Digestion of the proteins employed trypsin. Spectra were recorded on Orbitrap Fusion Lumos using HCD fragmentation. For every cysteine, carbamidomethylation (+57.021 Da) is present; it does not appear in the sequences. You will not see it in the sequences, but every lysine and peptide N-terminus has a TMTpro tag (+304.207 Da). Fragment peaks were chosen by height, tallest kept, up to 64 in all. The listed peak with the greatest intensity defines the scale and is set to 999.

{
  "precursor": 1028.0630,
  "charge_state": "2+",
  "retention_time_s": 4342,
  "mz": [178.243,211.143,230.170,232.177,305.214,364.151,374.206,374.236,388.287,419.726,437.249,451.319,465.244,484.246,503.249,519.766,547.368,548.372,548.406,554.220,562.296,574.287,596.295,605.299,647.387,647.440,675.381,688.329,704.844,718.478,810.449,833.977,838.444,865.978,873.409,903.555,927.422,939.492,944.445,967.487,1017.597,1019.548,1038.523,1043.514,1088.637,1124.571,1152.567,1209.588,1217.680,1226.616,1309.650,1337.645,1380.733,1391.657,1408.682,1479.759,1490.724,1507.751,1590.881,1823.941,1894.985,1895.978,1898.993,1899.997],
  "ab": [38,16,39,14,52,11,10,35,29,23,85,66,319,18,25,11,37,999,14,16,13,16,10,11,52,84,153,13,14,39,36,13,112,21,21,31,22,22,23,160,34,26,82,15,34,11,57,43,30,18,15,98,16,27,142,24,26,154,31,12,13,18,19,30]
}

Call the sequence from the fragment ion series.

A precursor at m/z 1028.0630 with charge 2+ means a neutral mass of 2054.111 Da.

The y series goes from the C-terminus, and its starting value is water plus a proton (19.018):
y1 451.319: +432.301 = K(+304.21)
y2 548.372: +97.053 = P
y3 647.440: +99.068 = V
y4 718.478: +71.038 = A
y6 903.555: +185.077 = possibly A + N, or G + Q
y7 1017.597: +114.042 = N
y8 1088.637: +71.040 = A
y9 1217.680: +129.043 = E
y10 1380.733: +163.053 = Y
y12 1590.881: +210.148 = possibly L/I + P
The last y ion falls 464.24 short of MH+, which corresponds to C(+57.02) with the terminal +304.21

Stepping through the b ions from the N-terminus, beginning from a proton (1.007):
b1 465.244: +464.237 = C(+57.02) with the terminal +304.21
b2 562.296: +97.052 = P
b3 675.381: +113.085 = L/I
b4 838.444: +163.063 = Y
b5 967.487: +129.043 = E
b6 1038.523: +71.036 = A
b7 1152.567: +114.044 = N
b8 1209.588: +57.021 = G
b9 1337.645: +128.057 = Q
b10 1408.682: +71.037 = A
b11 1507.751: +99.069 = V
What remains between the final b ion and the whole peptide (MH+, less water)? 529.36 = possibly K(+304.21) + P

The spectrum matches CPLYEANGQAVPK, whose calculated mass is 2054.112 Da. Note that the steps do not separate L from I.

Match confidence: 99%
Identified fragments: int. PL 211.143 | tag ion 305.214 | int. YEA 364.151 | int. PLY 374.206 | a1 437.249 | y1 451.319 | b1 465.244 | int. PLYE 503.249 | y2 548.372 | b2 562.296 | int. PLYEA 574.287 | a3 647.387 | y3 647.440 | b3 675.381 | int. PLYEAN 688.329 | y4 718.478 | a4 810.449 | b4 838.444 | y6 903.555 | a5 939.492 | b5 967.487 | y7 1017.597 | precursor-NH3^2 1019.548 | b6 1038.523 | y8 1088.637 | a7 1124.571 | b7 1152.567 | b8 1209.588 | y9 1217.680 | a9 1309.650 | b9 1337.645 | y10 1380.733 | b10-NH3 1391.657 | b10 1408.682 | a11 1479.759 | b11-NH3 1490.724 | b11 1507.751 | y12 1590.881